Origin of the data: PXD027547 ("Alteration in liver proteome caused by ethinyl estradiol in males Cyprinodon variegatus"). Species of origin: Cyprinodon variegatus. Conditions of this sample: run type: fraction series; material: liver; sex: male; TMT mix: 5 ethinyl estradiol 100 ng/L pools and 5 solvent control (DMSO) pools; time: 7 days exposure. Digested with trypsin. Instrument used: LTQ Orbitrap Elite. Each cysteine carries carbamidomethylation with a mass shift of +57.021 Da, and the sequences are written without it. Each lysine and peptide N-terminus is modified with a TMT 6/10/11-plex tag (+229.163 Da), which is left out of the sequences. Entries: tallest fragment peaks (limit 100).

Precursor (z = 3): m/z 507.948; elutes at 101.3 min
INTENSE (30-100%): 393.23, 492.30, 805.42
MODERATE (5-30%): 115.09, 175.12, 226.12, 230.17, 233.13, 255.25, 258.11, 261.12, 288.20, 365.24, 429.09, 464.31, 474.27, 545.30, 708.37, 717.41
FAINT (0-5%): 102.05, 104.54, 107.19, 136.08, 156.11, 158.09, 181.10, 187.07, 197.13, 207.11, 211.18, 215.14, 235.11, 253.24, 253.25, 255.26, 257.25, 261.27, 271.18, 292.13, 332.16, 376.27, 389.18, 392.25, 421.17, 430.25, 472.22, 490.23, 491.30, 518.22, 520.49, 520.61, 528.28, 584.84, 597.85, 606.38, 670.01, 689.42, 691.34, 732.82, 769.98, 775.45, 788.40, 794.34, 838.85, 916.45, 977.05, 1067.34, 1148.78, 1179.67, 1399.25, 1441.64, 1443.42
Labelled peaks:
175.12 → y1 +R
288.20 → y2 +I
474.27 → y4 +GE
545.30 → y5 +A
708.37 → y6 +Y
805.42 → y7 +P
393.23 → b1 +Y
492.30 → b2 +V
717.41 → b4 +PQ
158.09 → y1-NH3
271.18 → y2-NH3
528.28 → y5-NH3
691.34 → y6-NH3
788.40 → y7-NH3
916.45 → y8-NH3
365.24 → a1
464.31 → a2
689.42 → a4
187.07 → internal-GE
197.13 → internal-VP
207.11 → internal-YA-CO
226.12 → internal-PQ
233.13 → internal-PY-CO
235.11 → internal-YA
258.11 → internal-AGE
261.12 → internal-PY
292.13 → internal-YAG
332.16 → internal-PYA
389.18 → internal-QPY
421.17 → internal-YAGE
518.22 → internal-PYAGE
102.05 → imm. E
136.08 → imm. Y
230.17 → cleaved tag
First choice: YVPQPYAGEIR (prob. 0.99)
Chemical formula: C68[13C]4H109N16[15N]O19; Monoisotopic mass: 1520.8190 Da; Matched intensity: 83%; Backbone bonds with an ion: 8 of 10; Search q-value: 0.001; Organism: Cyprinodon variegatus; Measured neutral mass: 1520.822 Da; Peptide ends: one end was not made by the enzyme